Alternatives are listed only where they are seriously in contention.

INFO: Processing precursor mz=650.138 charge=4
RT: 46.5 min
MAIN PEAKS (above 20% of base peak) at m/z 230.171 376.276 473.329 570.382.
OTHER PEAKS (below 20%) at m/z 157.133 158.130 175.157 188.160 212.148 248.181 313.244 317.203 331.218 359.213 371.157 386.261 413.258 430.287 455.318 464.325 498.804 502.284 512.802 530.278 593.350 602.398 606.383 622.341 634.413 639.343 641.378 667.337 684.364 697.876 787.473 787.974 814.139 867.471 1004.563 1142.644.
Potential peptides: {"[TMT6plex]-EGNHK[TMT6plex]PGTDYLK[TMT6plex]PPK[TMT6plex]": "near certain"}
Formula: C107[13C]16H197N25[15N]4O31
Calculated monoisotopic mass: 2596.5148 Da
Explained intensity: 68%
Backbone bonds with an ion: 9 of 14
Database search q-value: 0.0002
Protein: Arginase-1 (Arg1, Q61176)
Location: 309-323
Organism: Mus musculus
Measured neutral mass: 2596.523 Da
Residues the ladder does not order: G2-N3, P6-D9, Y10-L11
Assignments:
230.171 → intact tag
376.276 → y1
570.382 → y3
473.329 → y2
512.802 → b5 2+
667.337 → b4
697.876 → b9 2+
530.278 → b3
602.398 → y6 2+
639.343 → a4
787.974 → y10 2+ 13C
359.213 → b1
787.473 → y10 2+
455.318 → y2-H2O
634.413 → internal-YLK[TMT6plex]
331.218 → a1
502.284 → a3
464.325 → y4 2+
371.157 → internal-PGTD

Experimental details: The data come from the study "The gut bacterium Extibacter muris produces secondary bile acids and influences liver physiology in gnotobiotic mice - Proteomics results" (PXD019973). The sample derives from Mus musculus. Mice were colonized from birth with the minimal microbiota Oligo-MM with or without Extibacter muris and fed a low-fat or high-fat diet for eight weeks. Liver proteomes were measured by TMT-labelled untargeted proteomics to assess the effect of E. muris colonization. Experimental condition: material: liver. Enzymatic digestion was performed using trypsin. Instrument | Q Exactive HF.